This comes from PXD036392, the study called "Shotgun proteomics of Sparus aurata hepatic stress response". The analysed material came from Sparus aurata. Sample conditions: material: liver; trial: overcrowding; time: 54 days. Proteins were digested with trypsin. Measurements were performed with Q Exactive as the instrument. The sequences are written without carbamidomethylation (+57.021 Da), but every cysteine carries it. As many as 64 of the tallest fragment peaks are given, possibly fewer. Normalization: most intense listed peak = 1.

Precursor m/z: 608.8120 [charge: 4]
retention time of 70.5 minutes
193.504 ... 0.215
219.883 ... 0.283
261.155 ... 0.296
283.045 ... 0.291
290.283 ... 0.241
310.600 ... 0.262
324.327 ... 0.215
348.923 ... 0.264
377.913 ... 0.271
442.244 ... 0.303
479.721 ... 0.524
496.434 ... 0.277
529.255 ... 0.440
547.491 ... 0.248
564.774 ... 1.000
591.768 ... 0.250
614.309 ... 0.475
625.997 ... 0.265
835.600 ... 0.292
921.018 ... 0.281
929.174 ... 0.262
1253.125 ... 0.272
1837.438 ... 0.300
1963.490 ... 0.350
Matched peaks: b10²⁺ (564.774); b8²⁺ (479.721); b11²⁺ (614.309); b9²⁺ (529.255); y2 (261.155)
Matches:
1. IRYESGDHVAVFPTNDSALVNK - uncertain, 60%
2. something unlisted - uncertain, 40%
Neutral mass: 2431.219 Da